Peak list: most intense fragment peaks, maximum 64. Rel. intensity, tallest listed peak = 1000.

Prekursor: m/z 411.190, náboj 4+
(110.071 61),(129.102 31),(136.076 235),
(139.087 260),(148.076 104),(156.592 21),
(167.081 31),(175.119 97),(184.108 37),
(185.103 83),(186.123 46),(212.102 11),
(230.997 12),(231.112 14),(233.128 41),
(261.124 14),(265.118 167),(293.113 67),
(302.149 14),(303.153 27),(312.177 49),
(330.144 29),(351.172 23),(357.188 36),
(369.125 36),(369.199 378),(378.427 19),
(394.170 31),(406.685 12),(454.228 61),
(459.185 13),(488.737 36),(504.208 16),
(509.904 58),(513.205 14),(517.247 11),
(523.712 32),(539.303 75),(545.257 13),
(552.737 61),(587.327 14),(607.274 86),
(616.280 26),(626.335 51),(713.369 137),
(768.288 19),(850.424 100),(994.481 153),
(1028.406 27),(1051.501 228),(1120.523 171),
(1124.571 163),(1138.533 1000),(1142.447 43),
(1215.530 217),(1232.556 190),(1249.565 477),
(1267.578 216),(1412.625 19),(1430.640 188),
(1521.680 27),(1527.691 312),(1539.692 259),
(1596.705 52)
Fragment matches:
- 175.119: y_1
- 312.177: y_2
- 156.592: y_2^2
- 369.199: y_3
- 185.103: y_3^2
- 539.303: y_5
- 626.335: y_6
- 713.369: y_7
- 357.188: y_7^2
- 850.424: y_8
- 454.228: y_9^2
- 303.153: y_9^3
- 994.481: y_10
- 1051.501: y_11
- 351.172: y_11^3
- 1138.533: y_12
- 1267.578: y_13
- 1430.640: y_14
- 1527.691: y_15
- 509.904: y_15^3
- 212.102: b_2
- 504.208: b_4
- 488.737: y_10-18^2
- 517.247: y_11-18^2
- 1120.523: y_12-18
- 1249.565: y_13-18
- 1412.625: y_14-18
- 1142.447: b_12-18
- 184.108: a_2
- 406.685: prec-18^4
- 233.128: PY-28 internal
- 261.124: PY internal
- 265.118: YE-28 internal
- 293.113: YE internal
- 110.071: immonium H
- 136.076: immonium Y
Suggested sequence: (cam)-GPYESGSGHSSGLGHR
Assignment confidence: 0.80
Neutral mass: 1640.731 Da

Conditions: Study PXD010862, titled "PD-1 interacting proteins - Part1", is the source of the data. Source species: Mus musculus. The study identifies proteins interacting with the coinhibitory receptor PD-1 in primary mouse CD4+ effector T cells by affinity purification of endogenously Twin-Strep-tagged PD-1 followed by mass spectrometry. Cells from PD-1-OST knock-in mice and from wild-type control mice were left unstimulated or treated with pervanadate for 2, 5 or 15 min, in three independent biological replicates. Experimental condition: material: CD4+ effector T cells; extract: Strep-Tactin affinity purification of PD-1 complexes. Proteins were subjected to digestion with trypsin. Which instrument? Orbitrap Fusion Lumos. These are deconvoluted peaks, so an ion of higher charge, the precursor included, can appear at its 1+ m/z.